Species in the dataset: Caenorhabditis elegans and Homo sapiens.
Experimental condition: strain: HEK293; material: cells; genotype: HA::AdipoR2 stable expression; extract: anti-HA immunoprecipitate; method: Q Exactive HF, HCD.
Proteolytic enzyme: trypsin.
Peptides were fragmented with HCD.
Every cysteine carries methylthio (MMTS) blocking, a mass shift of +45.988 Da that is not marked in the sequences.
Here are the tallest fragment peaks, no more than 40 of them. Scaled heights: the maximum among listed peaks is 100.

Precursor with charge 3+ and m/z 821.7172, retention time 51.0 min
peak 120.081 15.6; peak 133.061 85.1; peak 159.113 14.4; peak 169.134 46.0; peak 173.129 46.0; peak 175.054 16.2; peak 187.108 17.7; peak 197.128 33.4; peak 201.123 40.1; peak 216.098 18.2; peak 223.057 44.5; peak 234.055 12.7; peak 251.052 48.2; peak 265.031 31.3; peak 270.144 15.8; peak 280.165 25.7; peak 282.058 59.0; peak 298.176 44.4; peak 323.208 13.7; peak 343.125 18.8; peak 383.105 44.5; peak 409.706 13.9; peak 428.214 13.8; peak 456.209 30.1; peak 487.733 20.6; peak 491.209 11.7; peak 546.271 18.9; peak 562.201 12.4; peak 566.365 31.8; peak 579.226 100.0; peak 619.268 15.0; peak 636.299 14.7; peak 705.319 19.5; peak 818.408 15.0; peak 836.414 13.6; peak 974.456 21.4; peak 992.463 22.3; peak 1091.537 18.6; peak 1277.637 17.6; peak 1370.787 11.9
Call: QSSGLYSLSSVVSVTSSSQPVTCN
Confidence in the match: fairly high, 90%
Mods: only the fixed ones
Molecular formula: C101H167N27O40S2
Share of listed intensity explained: 80%
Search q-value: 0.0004
Neutral mass: 2462.130 Da
Assignments: 579.226 (y5); 133.061 (y1); 282.058 (y2); 251.052 (internal TC); 173.129 (internal SL-CO); 169.134 (internal PV-CO); 383.105 (y3); 223.057 (internal TC-CO); 298.176 (internal PVT); 201.123 (internal SL); 197.128 (internal PV); 265.031 (y2-NH3); 456.209 (b5-NH3); 280.165 (internal PVT-H2O); 992.463 (b10-H2O); 705.319 (b7-H2O); 343.125 (b4-NH3); 1091.537 (b11-H2O); 216.098 (b2); 187.108 (internal SV); 1277.637 (b13-H2O); 619.268 (b6-NH3); 818.408 (b8-H2O); 636.299 (b6); 159.113 (internal SV-CO); 836.414 (b8); 562.201 (y5-NH3)